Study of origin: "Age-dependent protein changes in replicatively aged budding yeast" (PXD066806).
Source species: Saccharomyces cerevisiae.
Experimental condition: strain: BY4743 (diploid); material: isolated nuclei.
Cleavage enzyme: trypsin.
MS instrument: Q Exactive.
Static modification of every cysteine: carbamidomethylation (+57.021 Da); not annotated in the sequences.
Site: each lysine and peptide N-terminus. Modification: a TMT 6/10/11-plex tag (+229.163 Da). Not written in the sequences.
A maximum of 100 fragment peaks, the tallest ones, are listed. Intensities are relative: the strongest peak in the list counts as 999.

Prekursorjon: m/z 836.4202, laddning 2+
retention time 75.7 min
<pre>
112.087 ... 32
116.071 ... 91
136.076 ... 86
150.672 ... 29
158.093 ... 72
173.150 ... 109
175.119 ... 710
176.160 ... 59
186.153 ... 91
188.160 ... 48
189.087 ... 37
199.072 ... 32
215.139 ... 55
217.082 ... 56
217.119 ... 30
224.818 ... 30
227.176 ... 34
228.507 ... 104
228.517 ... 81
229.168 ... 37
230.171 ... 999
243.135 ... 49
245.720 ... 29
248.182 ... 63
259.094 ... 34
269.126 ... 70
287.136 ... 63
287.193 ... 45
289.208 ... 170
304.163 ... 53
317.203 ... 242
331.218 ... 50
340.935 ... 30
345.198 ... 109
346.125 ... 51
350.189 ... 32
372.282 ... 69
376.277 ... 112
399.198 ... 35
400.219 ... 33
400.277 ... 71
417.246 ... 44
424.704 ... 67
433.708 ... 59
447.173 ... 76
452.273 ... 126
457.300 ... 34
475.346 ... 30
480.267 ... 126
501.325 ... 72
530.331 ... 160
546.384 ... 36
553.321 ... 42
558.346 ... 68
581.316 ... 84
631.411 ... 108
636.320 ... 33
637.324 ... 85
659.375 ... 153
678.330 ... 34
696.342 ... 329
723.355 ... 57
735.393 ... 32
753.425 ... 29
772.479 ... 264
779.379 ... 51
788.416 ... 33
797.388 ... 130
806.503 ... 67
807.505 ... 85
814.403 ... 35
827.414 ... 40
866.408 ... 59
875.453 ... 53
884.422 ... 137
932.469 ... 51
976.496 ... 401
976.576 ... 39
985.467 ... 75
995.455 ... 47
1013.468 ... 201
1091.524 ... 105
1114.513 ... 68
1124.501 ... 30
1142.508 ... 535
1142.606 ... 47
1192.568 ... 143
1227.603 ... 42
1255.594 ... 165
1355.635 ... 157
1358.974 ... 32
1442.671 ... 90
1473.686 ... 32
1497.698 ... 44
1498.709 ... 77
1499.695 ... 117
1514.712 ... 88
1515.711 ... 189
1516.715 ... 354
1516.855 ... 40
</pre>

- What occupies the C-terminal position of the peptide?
  Residue: arginine (R).

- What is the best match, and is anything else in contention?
  1) SYTDTSEEIIER - 99%

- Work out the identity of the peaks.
  112.087 = imm R-NH3 | 136.076 = imm Y | 158.093 = y1-NH3+ | 175.119 = y1+ | 189.087 = TS internal | 199.072 = TD-H2O internal | 215.139 = EI-CO internal | 217.082 = TD internal | 227.176 = II internal | 230.171 = cleaved tag | 243.135 = EI internal | 259.094 = EE internal | 287.136 = y2-NH3+ | 289.208 = a1+ | 304.163 = y2+ | 317.203 = b1+ | 346.125 = SEE internal | 400.219 = y3-NH3+ | 417.246 = y3+ | 447.173 = TSEE internal | 452.273 = a2+ | 480.267 = b2+ | 530.331 = y4+ | 553.321 = a3+ | 581.316 = b3+ | 659.375 = y5+ | 696.342 = b4+ | 779.379 = b5-H2O+ | 788.416 = y6+ | 797.388 = b5+ | 827.414 = precursor-H2O++ | 866.408 = b6-H2O+ | 875.453 = y7+ | 884.422 = b6+ | 976.496 = y8+ | 985.467 = a7+ | 995.455 = b7-H2O+ | 1013.468 = b7+ | 1091.524 = y9+ | 1114.513 = a8+ | 1124.501 = b8-H2O+ | 1142.508 = b8+ | 1192.568 = y10+ | 1227.603 = a9+ | 1255.594 = b9+ | 1355.635 = y11+